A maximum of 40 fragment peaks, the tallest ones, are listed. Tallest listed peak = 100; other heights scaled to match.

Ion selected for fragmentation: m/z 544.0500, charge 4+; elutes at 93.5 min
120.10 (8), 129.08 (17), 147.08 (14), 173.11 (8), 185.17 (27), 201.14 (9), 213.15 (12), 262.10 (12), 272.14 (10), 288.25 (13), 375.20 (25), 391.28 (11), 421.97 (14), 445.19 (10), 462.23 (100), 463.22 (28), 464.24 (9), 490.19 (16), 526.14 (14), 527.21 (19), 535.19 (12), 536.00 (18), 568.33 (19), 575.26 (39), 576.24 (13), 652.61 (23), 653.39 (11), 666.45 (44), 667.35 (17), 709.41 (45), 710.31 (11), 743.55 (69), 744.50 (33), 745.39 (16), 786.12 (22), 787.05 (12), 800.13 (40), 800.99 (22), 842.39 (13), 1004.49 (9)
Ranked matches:
1. GVDFAPKDHPAPVPGLLSLSR [99%]
Chemical formula: C99H157N27O28
Theoretical neutral mass: 2172.1691 Da
Explained intensity: 59%
Backbone bonds with an ion: 10 of 20
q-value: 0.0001
From protein: Superkiller complex protein 2 (Skic2, Q6NZR5)
Position in protein: 193-213
Species: Mus musculus
Neutral mass: 2172.171 Da
Stretches of unproven order: G1-D3, F4-A5, P6-A11, P12-V13, S20-R21
Fragment annotation: [(120.10, "Imm-F"), (129.08, "a2"), (262.10, "y2"), (272.14, "b3"), (288.25, "y5^2"), (375.20, "y3"), (421.97, "y8^2"), (445.19, "y4-17"), (462.23, "y4"), (463.22, "y4+i"), (490.19, "b5"), (568.33, "b11^2"), (575.26, "y5"), (576.24, "y5+i"), (666.45, "b13^2"), (743.55, "b15^2"), (745.39, "y7"), (800.13, "b16^2"), (842.39, "y8 or y16^2")]

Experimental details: organism=Mus musculus. The proteins were cleaved with trypsin. Peptides were fragmented with HCD and the spectra were recorded on Orbitrap Fusion Lumos. Fragments were measured at unit resolution, so match them within 0.5 m/z.